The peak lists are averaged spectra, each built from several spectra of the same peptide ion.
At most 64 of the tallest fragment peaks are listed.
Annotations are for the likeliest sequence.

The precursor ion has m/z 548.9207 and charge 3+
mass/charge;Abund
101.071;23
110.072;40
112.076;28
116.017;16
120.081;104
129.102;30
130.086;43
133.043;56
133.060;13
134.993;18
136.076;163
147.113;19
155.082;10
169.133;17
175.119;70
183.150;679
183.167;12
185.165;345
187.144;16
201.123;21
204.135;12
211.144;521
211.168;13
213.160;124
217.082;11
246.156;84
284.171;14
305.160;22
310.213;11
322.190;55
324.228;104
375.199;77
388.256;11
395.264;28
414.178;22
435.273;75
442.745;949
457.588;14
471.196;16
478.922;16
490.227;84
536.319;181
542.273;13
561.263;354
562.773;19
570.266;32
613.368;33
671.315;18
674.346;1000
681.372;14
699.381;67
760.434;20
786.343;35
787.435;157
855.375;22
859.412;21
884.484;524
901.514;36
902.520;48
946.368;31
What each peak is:
175.12 y1 +R
322.19 y2 +F
435.27 y3 +L
536.32 y4 +T
699.38 y5 +Y
859.41 y6 +C[Carbamidomethyl]
414.18 b3 +FEH
471.20 b4 +G
570.27 b5 +V
671.32 b6 +T
786.34 b7 +D
946.37 b8 +C[Carbamidomethyl]
305.16 y2-NH3
681.37 y5-H2O
542.27 a5
110.07 H immonium
120.08 F immonium
133.04 C(cam) immonium
136.08 Y immonium
Interpretation: FEHGVTDC[Carbamidomethyl]YTLFR (90%)
Modifications: carbamidomethylation on C8
Formula: C74H105N19O22S
Monoisotopic mass: 1643.7402 Da
Order not shown by the fragments: F1-H3

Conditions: Origin (species): Escherichia coli. Precursors were fragmented using HCD.